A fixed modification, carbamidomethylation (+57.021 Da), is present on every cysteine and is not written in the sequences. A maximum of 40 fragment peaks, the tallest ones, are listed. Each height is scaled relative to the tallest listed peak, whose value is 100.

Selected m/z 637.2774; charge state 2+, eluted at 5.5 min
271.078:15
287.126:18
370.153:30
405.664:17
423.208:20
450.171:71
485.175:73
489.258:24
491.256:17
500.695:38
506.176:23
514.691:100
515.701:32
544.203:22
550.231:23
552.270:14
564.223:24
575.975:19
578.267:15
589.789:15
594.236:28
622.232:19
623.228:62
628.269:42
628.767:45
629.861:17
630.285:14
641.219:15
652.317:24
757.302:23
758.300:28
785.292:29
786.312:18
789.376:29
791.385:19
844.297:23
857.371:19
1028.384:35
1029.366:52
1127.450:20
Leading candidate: QCVD(-h2o)HYNEVK
Assignment confidence: highly likely
Lower-ranked matches: n/a
Chemical formula: C54H80N16O18S | Calculated mass: 1272.5557 Da | Mass error: -12.1 ppm | Precursor neutral mass: 1272.540 Da
Annotation: 271.078 b2-H2O, 370.153 b3-H2O, 450.171 b7^2, 485.175 b4, 489.258 y4, 506.176 b8-NH3^2, 514.691 b8^2, 564.223 b9^2, 594.236 a5, 622.232 b5, 628.269 precursor-H2O^2, 628.767 precursor-NH3^2, 652.317 y5, 757.302 a6, 785.292 b6, 789.376 y6, 1028.384 b8, 1127.450 b9

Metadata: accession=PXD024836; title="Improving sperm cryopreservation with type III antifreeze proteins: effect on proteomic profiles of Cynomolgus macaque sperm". Sample conditions: organism: Macaca fascicularis; material: sperm. The protein sample was treated with trypsin for digestion. Instrument for these spectra: timsTOF Pro.